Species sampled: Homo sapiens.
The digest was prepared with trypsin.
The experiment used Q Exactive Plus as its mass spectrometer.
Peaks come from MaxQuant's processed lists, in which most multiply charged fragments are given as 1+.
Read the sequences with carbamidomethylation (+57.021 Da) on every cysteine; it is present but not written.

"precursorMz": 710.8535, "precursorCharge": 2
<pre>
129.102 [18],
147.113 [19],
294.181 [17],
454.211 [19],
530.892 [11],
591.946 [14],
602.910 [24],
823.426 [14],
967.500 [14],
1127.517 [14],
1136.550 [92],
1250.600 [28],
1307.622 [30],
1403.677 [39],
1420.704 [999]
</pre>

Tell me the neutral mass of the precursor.
1419.692 Da, the result of (m/z minus 1.00728) times 2.

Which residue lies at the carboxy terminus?
Lysine [K].

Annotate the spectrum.
y1 +K = 147.11, y2 +F = 294.18, y3 +C = 454.21, y6 +RNV = 823.43, y9 +PTD = 1136.55, y10 +N = 1250.60, y11 +G = 1307.62, b9 = 967.50, b10 +C = 1127.52, y1-H2O = 129.10, precursor = 1420.70

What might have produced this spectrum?
LGNPTDRNVCFK (prob. 99%)

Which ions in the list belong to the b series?
b9 and b10.

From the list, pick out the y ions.
y1, y2, y3, y6, y9, y10 and y11.